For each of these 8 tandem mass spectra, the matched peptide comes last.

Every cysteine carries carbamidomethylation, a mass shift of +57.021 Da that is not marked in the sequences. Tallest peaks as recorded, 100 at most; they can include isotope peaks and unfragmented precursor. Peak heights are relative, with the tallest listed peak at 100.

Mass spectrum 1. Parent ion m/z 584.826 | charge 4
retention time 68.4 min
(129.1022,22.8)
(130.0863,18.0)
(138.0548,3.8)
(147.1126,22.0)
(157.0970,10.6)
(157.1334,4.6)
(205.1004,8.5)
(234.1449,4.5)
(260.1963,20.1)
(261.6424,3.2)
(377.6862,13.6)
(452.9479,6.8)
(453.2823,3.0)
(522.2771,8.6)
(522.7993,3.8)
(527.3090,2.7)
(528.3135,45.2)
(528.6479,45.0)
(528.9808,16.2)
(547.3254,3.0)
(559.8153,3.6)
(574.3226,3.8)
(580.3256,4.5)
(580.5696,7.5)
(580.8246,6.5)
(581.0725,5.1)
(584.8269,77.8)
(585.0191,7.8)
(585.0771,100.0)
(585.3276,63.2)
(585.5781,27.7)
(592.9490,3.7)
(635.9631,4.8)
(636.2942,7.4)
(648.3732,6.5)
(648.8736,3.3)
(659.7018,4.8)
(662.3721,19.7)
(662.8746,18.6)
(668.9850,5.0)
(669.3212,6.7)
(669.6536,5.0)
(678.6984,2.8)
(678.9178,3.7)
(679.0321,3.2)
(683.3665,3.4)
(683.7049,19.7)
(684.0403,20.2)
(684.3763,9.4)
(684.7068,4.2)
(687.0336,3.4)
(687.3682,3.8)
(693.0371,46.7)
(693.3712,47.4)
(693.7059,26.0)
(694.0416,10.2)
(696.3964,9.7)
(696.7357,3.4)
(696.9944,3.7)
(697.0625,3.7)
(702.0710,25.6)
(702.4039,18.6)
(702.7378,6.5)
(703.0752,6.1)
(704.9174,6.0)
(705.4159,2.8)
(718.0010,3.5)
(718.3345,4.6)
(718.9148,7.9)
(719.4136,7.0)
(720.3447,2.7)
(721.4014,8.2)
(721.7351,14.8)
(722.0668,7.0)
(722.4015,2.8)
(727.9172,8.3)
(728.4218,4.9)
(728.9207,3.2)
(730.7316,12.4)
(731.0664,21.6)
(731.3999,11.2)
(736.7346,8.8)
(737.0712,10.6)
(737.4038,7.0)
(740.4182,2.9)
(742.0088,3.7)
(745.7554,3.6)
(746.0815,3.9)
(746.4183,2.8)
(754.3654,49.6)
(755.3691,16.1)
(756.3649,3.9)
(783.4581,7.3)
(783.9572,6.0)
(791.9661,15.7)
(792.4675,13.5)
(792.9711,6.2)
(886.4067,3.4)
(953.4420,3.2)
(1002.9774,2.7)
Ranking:
* TMHRLDPELLRTGARISELK - 90%
Calculated mass: 2335.2794 Da; Intensity explained: 71%
Matched peaks: 129.1022 (y1-H2O), 130.0863 (y1-NH3), 147.1126 (y1), 205.1004 (a2), 260.1963 (y2), 377.6862 (b6²⁺), 452.9479 (y12³⁺), 453.2823 (y12³⁺ isotope), 522.2771 (internal-HRLD), 528.3135 (y14³⁺), 528.6479 (y14³⁺ isotope), 528.9808 (y14³⁺ 2nd isotope), 580.3256 (parent-H2O⁴⁺), 580.5696 (parent-NH3⁴⁺), 580.8246 (parent-NH3⁴⁺ isotope), 581.0725 (parent-NH3⁴⁺ 2nd isotope), 584.8269 (parent⁴⁺), 585.0771 (parent⁴⁺ isotope), 585.3276 (parent⁴⁺ 2nd isotope), 585.5781 (parent⁴⁺ 3rd isotope), 678.9178 (y12²⁺), 693.0371 (b18³⁺), 693.3712 (b18³⁺ isotope), 693.7059 (b18³⁺ 2nd isotope), 694.0416 (b18³⁺ 3rd isotope), 702.0710 (y18³⁺), 702.4039 (y18³⁺ isotope), 702.7378 (y18³⁺ 2nd isotope), 703.0752 (y18³⁺ 3rd isotope), 730.7316 (b19³⁺), 731.0664 (b19³⁺ isotope), 731.3999 (b19³⁺ 2nd isotope), 745.7554 (y19³⁺), 754.3654 (b6), 755.3691 (b6 isotope), 783.4581 (y14-NH3²⁺), 783.9572 (y14-NH3²⁺ isotope), 791.9661 (y14²⁺), 792.4675 (y14²⁺ isotope), 792.9711 (y14²⁺ 2nd isotope)

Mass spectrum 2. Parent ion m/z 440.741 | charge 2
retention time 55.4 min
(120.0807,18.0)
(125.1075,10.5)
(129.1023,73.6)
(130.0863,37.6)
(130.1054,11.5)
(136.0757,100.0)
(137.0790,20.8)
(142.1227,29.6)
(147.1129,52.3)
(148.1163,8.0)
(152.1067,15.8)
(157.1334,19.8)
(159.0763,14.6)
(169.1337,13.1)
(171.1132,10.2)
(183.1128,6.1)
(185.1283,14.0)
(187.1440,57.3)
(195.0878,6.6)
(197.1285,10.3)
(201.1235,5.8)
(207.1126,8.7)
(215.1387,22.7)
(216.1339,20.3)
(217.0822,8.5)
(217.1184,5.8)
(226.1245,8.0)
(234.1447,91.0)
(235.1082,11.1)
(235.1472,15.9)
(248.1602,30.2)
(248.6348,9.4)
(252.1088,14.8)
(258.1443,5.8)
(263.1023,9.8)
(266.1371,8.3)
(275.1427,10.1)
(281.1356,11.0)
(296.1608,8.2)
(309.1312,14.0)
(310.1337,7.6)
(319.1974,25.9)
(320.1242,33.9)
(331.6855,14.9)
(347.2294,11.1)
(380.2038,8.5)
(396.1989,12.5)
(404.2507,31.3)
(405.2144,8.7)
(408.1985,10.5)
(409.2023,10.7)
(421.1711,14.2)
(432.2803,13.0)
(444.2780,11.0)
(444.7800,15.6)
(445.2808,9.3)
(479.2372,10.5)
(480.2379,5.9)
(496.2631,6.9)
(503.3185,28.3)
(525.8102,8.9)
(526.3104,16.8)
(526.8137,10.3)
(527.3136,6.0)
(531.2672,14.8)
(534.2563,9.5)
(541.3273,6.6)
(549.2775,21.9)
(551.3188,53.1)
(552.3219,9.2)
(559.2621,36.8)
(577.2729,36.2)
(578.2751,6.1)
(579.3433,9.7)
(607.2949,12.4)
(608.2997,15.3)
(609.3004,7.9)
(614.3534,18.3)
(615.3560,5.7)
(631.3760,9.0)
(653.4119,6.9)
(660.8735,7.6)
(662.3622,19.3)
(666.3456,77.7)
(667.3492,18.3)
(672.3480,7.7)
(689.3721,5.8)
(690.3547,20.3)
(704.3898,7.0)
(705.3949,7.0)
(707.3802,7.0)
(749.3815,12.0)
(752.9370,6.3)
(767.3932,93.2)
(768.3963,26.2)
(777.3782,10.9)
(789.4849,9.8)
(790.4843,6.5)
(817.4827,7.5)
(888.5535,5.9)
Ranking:
* LTDFGLSK - 99%
Calculated mass: 879.4702 Da; Intensity explained: 46%
Matched peaks: 120.0807 (immonium F), 129.1023 (y1-H2O), 130.0863 (y1-NH3), 130.1054 (y1-H2O isotope), 147.1129 (y1), 148.1163 (y1 isotope), 187.1440 (a2), 197.1285 (b2-H2O), 215.1387 (b2), 216.1339 (y2-H2O), 217.1184 (y2-NH3), 234.1447 (y2), 235.1472 (y2 isotope), 258.1443 (internal-GLS), 320.1242 (internal-DFG), 347.2294 (y3), 404.2507 (y4), 405.2144 (internal-FGLS), 421.1711 (internal-TDFG), 534.2563 (b5), 551.3188 (y5), 552.3219 (y5 isotope), 666.3456 (y6), 667.3492 (y6 isotope), 749.3815 (y7-H2O), 767.3932 (y7), 768.3963 (y7 isotope)

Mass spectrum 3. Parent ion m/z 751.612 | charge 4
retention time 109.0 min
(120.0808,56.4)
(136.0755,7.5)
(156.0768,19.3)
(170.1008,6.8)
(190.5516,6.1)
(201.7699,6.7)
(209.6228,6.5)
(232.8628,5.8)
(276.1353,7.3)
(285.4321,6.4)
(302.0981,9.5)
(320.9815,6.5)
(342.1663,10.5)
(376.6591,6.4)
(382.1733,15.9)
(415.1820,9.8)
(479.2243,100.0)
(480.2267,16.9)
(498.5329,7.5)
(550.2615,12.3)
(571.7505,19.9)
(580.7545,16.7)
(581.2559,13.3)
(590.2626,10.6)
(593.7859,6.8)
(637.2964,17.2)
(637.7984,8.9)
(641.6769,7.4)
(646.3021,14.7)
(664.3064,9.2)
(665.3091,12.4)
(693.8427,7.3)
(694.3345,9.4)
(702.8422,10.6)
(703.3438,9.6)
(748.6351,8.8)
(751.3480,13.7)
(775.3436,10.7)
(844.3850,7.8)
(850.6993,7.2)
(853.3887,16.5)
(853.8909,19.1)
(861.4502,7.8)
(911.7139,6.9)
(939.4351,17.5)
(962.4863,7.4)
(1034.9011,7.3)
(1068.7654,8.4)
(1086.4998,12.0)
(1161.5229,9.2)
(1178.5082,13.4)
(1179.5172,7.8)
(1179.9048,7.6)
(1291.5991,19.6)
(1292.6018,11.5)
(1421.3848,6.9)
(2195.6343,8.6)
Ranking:
* M(ox)DDGQVRTASTIIADDVIFFQNAPPEH - 90%
Calculated mass: 3002.4080 Da; Intensity explained: 68%
Matched peaks: 120.0808 (immonium F), 156.0768 (y1), 276.1353 (internal-FQ), 302.0981 (internal-ADD), 382.1733 (y3), 415.1820 (internal-IADD), 479.2243 (y4), 480.2267 (y4 isotope), 550.2615 (y5), 580.7545 (b11-H2O²⁺), 581.2559 (b11-H2O²⁺ isotope), 637.2964 (b12-H2O²⁺), 637.7984 (b12-H2O²⁺ isotope), 646.3021 (b12²⁺), 664.3064 (y6), 693.8427 (b13-H2O²⁺), 694.3345 (b13-NH3²⁺), 702.8422 (b13²⁺), 703.3438 (b13²⁺ isotope), 775.3436 (y7-NH3), 844.3850 (b16-H2O²⁺), 853.3887 (b16²⁺), 853.8909 (b16²⁺ isotope), 939.4351 (y8), 1086.4998 (y9), 1178.5082 (b11), 1179.5172 (b11 isotope), 1291.5991 (b12), 1292.6018 (b12 isotope)

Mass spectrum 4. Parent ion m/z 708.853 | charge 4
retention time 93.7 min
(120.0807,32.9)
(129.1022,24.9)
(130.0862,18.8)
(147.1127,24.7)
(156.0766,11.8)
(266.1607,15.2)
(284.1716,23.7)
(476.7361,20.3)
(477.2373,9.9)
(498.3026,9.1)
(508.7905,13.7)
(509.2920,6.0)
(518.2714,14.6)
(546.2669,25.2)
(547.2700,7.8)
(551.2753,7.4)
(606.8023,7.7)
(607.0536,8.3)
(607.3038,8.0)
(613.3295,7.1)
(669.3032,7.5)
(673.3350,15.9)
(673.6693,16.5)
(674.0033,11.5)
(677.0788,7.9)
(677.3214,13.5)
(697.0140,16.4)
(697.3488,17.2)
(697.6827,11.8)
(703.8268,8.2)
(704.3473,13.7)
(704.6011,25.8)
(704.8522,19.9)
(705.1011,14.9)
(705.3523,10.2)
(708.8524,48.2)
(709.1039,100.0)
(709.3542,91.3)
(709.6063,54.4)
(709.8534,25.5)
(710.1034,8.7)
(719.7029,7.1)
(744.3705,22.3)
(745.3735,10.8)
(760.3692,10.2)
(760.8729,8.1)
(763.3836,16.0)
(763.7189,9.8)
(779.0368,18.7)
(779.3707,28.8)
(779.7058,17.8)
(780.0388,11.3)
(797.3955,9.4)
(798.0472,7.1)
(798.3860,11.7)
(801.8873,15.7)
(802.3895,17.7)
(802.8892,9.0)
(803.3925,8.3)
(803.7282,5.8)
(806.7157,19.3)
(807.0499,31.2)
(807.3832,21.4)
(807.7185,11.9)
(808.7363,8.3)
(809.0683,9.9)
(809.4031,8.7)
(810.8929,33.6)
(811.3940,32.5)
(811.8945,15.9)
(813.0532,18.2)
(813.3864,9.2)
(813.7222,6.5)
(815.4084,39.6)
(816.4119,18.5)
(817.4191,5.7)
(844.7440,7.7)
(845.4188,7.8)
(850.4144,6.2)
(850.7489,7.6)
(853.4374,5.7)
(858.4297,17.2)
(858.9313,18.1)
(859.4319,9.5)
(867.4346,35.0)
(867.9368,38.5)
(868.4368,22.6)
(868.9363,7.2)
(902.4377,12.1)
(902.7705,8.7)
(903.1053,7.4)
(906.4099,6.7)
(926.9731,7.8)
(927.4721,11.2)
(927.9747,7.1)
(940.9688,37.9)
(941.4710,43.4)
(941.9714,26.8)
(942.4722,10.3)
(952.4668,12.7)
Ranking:
* (pyro)-QPSLHMSAAAASRDITLFHAMDTLHK - 99%
Calculated mass: 2831.3847 Da; Intensity explained: 79%
Matched peaks: 120.0807 (immonium F), 129.1022 (y1-H2O), 130.0862 (y1-NH3), 147.1127 (y1), 266.1607 (y2-H2O), 284.1716 (y2), 476.7361 (y8²⁺), 477.2373 (y8²⁺ isotope), 498.3026 (y4), 518.2714 (a5), 546.2669 (b5), 547.2700 (b5 isotope), 613.3295 (y5), 673.3350 (b19³⁺), 673.6693 (b19³⁺ isotope), 674.0033 (b19³⁺ 2nd isotope), 697.0140 (b20³⁺), 697.3488 (b20³⁺ isotope), 697.6827 (b20³⁺ 2nd isotope), 703.8268 (b14²⁺), 704.3473 (parent-H2O⁴⁺), 704.6011 (parent-NH3⁴⁺), 704.8522 (parent-NH3⁴⁺ isotope), 705.1011 (parent-NH3⁴⁺ 2nd isotope), 705.3523 (parent-NH3⁴⁺ 3rd isotope), 708.8524 (parent⁴⁺), 709.1039 (parent⁴⁺ isotope), 709.3542 (parent⁴⁺ 2nd isotope), 709.6063 (parent⁴⁺ 3rd isotope), 744.3705 (y6), 745.3735 (y6 isotope), 760.3692 (b15²⁺), 760.8729 (b15²⁺ isotope), 779.0368 (b22³⁺), 779.3707 (b22³⁺ isotope), 779.7058 (b22³⁺ 2nd isotope), 780.0388 (b22³⁺ 3rd isotope), 797.3955 (y7-H2O), 798.3860 (y7-NH3), 801.8873 (b16-H2O²⁺), 802.3895 (b16-H2O²⁺ isotope), 802.8892 (b16-H2O²⁺ 2nd isotope), 803.3925 (b16-H2O²⁺ 3rd isotope), 808.7363 (y22³⁺), 809.0683 (y22³⁺ isotope), 809.4031 (y22³⁺ 2nd isotope), 810.8929 (b16²⁺), 811.3940 (b16²⁺ isotope), 811.8945 (b16²⁺ 2nd isotope), 815.4084 (y7), 816.4119 (y7 isotope), 817.4191 (y7 2nd isotope), 850.4144 (b24³⁺), 850.7489 (b24³⁺ isotope), 858.4297 (b17-H2O²⁺), 858.9313 (b17-H2O²⁺ isotope), 859.4319 (b17-H2O²⁺ 2nd isotope), 867.4346 (b17²⁺), 867.9368 (b17²⁺ isotope), 868.4368 (b17²⁺ 2nd isotope), 868.9363 (b17²⁺ 3rd isotope), 906.4099 (b9), 940.9688 (b18²⁺), 941.4710 (b18²⁺ isotope), 941.9714 (b18²⁺ 2nd isotope), 942.4722 (b18²⁺ 3rd isotope), 952.4668 (y8)

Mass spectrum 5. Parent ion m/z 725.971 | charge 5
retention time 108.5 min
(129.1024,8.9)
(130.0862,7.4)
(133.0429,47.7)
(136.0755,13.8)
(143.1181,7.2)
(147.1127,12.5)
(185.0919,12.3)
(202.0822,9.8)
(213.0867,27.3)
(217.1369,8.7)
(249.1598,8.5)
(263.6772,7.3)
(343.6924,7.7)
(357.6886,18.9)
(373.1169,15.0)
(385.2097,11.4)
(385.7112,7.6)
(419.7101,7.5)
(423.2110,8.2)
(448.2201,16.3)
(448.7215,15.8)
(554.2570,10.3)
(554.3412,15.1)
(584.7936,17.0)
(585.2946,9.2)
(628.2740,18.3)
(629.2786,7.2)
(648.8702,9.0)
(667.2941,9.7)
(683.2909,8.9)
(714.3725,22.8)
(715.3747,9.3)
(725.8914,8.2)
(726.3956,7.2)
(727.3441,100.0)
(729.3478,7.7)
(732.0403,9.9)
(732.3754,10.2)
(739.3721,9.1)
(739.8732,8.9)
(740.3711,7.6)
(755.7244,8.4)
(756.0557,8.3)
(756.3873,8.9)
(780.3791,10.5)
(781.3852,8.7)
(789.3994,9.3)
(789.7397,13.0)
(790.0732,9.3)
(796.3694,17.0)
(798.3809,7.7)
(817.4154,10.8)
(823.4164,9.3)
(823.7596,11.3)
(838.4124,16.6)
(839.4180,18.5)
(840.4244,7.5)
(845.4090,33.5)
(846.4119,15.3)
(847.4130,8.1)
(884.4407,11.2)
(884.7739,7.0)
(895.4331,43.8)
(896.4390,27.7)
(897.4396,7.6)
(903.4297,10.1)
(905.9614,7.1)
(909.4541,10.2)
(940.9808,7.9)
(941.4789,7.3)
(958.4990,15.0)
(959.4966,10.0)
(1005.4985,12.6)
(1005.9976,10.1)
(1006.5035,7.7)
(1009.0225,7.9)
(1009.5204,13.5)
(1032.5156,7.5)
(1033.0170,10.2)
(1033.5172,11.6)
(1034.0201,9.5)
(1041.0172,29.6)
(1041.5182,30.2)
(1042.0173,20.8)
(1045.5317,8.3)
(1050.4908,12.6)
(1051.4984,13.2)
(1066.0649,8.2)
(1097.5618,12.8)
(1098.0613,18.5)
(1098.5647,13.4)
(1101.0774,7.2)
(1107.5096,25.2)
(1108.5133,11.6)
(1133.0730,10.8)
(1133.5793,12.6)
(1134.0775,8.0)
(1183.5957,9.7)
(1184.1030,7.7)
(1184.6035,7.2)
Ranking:
* VQRAVCMLSNTTAIAEAWARLDHKFDLM(ox)YAK - 99%
Calculated mass: 3624.8003 Da; Intensity explained: 51%
Matched peaks: 129.1024 (y1-H2O), 130.0862 (y1-NH3), 133.0429 (immonium C(cam)), 136.0755 (immonium Y), 147.1127 (y1), 357.6886 (b6²⁺), 385.2097 (internal-AIAE), 423.2110 (b7²⁺), 554.3412 (b5), 584.7936 (y9²⁺), 585.2946 (y9²⁺ isotope), 714.3725 (b6), 715.3747 (b6 isotope), 732.0403 (y18³⁺), 732.3754 (y18³⁺ isotope), 755.7244 (y19³⁺), 756.0557 (y19³⁺ isotope), 756.3873 (y19³⁺ 2nd isotope), 789.3994 (y20³⁺), 789.7397 (y20³⁺ isotope), 790.0732 (y20³⁺ 2nd isotope), 817.4154 (a7), 845.4090 (b7), 846.4119 (b7 isotope), 847.4130 (b7 2nd isotope), 903.4297 (y7), 940.9808 (y15²⁺), 941.4789 (y15²⁺ isotope), 958.4990 (b8), 959.4966 (b8 isotope), 1005.4985 (y16²⁺), 1005.9976 (y16²⁺ isotope), 1006.5035 (y16²⁺ 2nd isotope), 1009.0225 (y17-CH4SO²⁺), 1009.5204 (y17-CH4SO²⁺ isotope), 1032.5156 (y17-NH3²⁺), 1033.0170 (y17-NH3²⁺ isotope), 1033.5172 (y17-NH3²⁺ 2nd isotope), 1034.0201 (y17-NH3²⁺ 3rd isotope), 1041.0172 (y17²⁺), 1041.5182 (y17²⁺ isotope), 1042.0173 (y17²⁺ 2nd isotope), 1045.5317 (b9), 1097.5618 (y18²⁺), 1098.0613 (y18²⁺ isotope), 1098.5647 (y18²⁺ 2nd isotope), 1101.0774 (y19-CH4SO²⁺), 1133.0730 (y19²⁺), 1133.5793 (y19²⁺ isotope), 1134.0775 (y19²⁺ 2nd isotope), 1183.5957 (y20²⁺), 1184.1030 (y20²⁺ isotope), 1184.6035 (y20²⁺ 2nd isotope)

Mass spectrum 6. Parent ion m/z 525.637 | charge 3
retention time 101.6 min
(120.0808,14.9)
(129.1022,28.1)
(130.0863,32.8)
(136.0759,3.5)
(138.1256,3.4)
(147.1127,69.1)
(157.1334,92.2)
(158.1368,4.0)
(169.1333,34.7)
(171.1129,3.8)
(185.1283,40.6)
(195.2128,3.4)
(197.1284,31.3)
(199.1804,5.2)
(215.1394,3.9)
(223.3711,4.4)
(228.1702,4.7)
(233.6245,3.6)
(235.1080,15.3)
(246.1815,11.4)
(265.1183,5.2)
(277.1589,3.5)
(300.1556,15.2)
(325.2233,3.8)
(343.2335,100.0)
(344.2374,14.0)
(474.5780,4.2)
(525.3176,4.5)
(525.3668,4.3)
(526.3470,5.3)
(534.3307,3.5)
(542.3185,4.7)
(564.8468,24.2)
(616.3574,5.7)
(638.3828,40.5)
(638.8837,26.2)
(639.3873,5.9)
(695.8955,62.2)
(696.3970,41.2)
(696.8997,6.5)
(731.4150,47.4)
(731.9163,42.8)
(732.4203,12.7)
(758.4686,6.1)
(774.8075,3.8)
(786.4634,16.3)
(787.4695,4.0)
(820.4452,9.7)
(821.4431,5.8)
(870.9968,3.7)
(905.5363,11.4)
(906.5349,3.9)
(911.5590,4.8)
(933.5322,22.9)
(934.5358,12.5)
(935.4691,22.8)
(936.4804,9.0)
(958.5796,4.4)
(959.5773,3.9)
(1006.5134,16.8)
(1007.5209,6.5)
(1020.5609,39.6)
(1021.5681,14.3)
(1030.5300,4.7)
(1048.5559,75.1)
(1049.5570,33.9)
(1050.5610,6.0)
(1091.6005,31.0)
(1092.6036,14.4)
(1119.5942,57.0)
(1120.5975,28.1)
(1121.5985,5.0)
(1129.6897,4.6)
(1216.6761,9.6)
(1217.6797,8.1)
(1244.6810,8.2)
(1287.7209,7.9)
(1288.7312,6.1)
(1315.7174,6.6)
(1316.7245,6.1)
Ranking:
* LADFGLARAFGIPVK - 98%
Calculated mass: 1573.8980 Da; Intensity explained: 67%
Matched peaks: 120.0808 (immonium F), 129.1022 (y1-H2O), 130.0863 (y1-NH3), 147.1127 (y1), 157.1334 (a2), 158.1368 (a2 isotope), 169.1333 (internal-PV-CO), 171.1129 (internal-GL), 185.1283 (b2), 197.1284 (internal-PV), 228.1702 (y2-H2O), 246.1815 (y2), 300.1556 (b3), 325.2233 (y3-H2O), 343.2335 (y3), 344.2374 (y3 isotope), 564.8468 (y11²⁺), 638.3828 (y12²⁺), 638.8837 (y12²⁺ isotope), 639.3873 (y12²⁺ 2nd isotope), 695.8955 (y13²⁺), 696.3970 (y13²⁺ isotope), 696.8997 (y13²⁺ 2nd isotope), 731.4150 (y14²⁺), 731.9163 (y14²⁺ isotope), 732.4203 (y14²⁺ 2nd isotope), 958.5796 (y9), 959.5773 (y9 isotope), 1091.6005 (a11), 1092.6036 (a11 isotope), 1119.5942 (b11), 1120.5975 (b11 isotope), 1121.5985 (b11 2nd isotope)

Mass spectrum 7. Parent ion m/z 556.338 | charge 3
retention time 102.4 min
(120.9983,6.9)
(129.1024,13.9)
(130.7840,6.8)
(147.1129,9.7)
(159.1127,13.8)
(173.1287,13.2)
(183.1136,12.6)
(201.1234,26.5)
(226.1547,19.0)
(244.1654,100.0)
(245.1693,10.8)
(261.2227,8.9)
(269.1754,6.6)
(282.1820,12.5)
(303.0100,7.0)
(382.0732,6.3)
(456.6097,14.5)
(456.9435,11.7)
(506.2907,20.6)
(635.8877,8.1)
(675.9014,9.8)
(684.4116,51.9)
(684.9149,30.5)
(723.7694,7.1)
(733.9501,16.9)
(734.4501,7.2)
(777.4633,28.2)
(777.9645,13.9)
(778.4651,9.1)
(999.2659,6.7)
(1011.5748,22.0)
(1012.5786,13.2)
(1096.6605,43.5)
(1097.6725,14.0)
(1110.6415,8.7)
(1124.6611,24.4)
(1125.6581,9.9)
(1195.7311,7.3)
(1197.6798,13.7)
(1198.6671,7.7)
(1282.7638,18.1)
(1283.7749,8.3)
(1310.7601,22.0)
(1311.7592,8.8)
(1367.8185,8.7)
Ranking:
* ISVPNLRLFVGNIPK - 98%
Calculated mass: 1665.9930 Da; Intensity explained: 66%
Matched peaks: 129.1024 (y1-H2O), 147.1129 (y1), 173.1287 (a2), 183.1136 (b2-H2O), 201.1234 (b2), 226.1547 (y2-H2O), 244.1654 (y2), 245.1693 (y2 isotope), 282.1820 (b3-H2O), 456.6097 (y12³⁺), 456.9435 (y12³⁺ isotope), 635.8877 (y11²⁺), 675.9014 (y12-NH3²⁺), 684.4116 (y12²⁺), 684.9149 (y12²⁺ isotope), 733.9501 (y13²⁺), 734.4501 (y13²⁺ isotope), 777.4633 (y14²⁺), 777.9645 (y14²⁺ isotope), 778.4651 (y14²⁺ 2nd isotope), 1282.7638 (a12), 1283.7749 (a12 isotope), 1310.7601 (b12), 1311.7592 (b12 isotope), 1367.8185 (y12)

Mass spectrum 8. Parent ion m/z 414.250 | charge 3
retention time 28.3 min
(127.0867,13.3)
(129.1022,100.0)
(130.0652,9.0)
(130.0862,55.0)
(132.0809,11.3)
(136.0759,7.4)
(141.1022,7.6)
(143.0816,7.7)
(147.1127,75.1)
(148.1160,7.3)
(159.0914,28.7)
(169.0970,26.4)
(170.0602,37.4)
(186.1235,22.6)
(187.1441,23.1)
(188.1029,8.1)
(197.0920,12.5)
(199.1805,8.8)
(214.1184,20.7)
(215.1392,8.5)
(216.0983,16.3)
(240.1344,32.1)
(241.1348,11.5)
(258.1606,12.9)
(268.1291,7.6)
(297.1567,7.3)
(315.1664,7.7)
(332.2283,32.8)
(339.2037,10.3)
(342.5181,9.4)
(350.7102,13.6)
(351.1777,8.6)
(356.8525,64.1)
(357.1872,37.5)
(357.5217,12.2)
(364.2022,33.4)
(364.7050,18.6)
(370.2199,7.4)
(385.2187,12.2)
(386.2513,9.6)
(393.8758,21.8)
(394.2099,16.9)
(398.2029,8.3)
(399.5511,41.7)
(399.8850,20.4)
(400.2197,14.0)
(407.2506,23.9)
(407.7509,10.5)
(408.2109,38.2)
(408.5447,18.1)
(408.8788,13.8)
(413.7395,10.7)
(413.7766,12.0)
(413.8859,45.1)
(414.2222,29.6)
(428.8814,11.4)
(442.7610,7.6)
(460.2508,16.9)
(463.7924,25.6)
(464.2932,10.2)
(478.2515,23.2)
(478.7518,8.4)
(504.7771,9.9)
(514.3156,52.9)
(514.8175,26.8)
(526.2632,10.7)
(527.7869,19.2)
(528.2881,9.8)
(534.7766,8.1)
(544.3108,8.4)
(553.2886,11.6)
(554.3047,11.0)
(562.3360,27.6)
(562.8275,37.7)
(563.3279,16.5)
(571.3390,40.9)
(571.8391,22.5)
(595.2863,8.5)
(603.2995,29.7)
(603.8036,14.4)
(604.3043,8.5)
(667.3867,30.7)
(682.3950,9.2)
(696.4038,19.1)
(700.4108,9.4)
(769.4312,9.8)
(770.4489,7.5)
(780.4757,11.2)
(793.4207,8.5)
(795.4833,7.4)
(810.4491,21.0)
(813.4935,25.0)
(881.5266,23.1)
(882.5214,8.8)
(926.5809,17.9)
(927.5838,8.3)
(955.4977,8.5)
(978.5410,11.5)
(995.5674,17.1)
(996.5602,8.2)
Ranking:
* VNTLIRPDGKK - 99%
Calculated mass: 1239.7299 Da; Intensity explained: 39%
Matched peaks: 129.1022 (y1-H2O), 130.0862 (y1-NH3), 147.1127 (y1), 148.1160 (y1 isotope), 186.1235 (a2), 197.0920 (b2-NH3), 214.1184 (b2), 297.1567 (b3-H2O), 315.1664 (b3), 332.2283 (y3), 350.7102 (y6²⁺), 398.2029 (internal-PDGK), 407.2506 (y7²⁺), 407.7509 (y7²⁺ isotope), 463.7924 (y8²⁺), 464.2932 (y8²⁺ isotope), 514.3156 (y9²⁺), 514.8175 (y9²⁺ isotope), 544.3108 (y5), 562.3360 (y10-H2O²⁺), 562.8275 (y10-NH3²⁺), 563.3279 (y10-NH3²⁺ isotope), 571.3390 (y10²⁺), 571.8391 (y10²⁺ isotope), 682.3950 (y6-H2O), 700.4108 (y6), 795.4833 (y7-H2O), 813.4935 (y7), 926.5809 (y8), 927.5838 (y8 isotope)

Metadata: Taxon: Trichoplusia ni. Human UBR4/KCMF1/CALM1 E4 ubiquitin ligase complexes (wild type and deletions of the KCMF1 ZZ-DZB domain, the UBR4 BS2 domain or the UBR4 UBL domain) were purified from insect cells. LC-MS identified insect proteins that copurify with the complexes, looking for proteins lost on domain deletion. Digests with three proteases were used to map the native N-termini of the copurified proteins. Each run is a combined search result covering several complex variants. The sample: strain: High Five cells; material: purified recombinant human UBR4/KCMF1/CALM1 complex with copurified insect proteins; extract: HisTrap affinity and size-exclusion purification. Proteins were subjected to digestion with trypsin. Peptides were fragmented with HCD and the spectra were recorded on Orbitrap Exploris 480.